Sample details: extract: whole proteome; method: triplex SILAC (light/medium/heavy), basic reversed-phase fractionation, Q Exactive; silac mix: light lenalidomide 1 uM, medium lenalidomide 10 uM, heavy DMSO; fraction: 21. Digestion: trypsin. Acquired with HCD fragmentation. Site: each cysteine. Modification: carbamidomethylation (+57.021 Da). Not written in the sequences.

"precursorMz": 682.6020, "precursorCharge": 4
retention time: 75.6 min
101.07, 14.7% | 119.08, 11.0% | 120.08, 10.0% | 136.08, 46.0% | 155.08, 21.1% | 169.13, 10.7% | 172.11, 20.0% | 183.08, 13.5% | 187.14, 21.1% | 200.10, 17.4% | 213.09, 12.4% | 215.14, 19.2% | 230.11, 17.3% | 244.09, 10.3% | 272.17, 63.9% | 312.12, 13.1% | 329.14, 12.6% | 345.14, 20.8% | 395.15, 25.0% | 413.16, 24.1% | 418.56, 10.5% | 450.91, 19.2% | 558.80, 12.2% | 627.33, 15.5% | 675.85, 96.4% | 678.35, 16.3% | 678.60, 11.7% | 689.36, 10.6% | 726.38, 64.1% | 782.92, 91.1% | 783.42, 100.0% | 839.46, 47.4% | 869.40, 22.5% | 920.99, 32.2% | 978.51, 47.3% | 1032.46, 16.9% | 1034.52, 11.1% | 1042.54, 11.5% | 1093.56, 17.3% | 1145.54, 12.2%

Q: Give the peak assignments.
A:
- y2 +PR, 272.17
- y9^2, 558.80
- y10^2 +H, 627.33
- y10^3, 418.56
- y11^2 +P, 675.85
- y11^3, 450.91
- y12^2 +T, 726.38
- y13^2 +I, 782.92
- y14^2 +I, 839.46
- y15^2 +Y, 920.99
- y16^2 +D, 978.51
- y17^2 +Q, 1042.54
- b2 +QA, 200.10
- b3 +E, 329.14
- b2-NH3, 183.08
- b3-NH3, 312.12
- b4-NH3, 413.16
- b8-H2O, 869.40
- b9-H2O, 1032.46
- b10-H2O, 1145.54
- a1, 101.07
- a2, 172.11
- parent-NH3^4, 678.35
- int TL-CO, 187.14
- int TL, 215.14
- int TQ, 230.11
- int QD, 244.09
- int TQD, 345.14
- imm. F, 120.08
- imm. Y, 136.08
- parent-NH3^4 iso1, 678.60
- y13^2 iso1, 783.42

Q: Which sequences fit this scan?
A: QAETLTQDYIITPHALPMFREPR
Match confidence: 0.99

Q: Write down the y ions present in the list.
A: y2, y9, y10, y11, y12, y13, y14, y15, y16 and y17.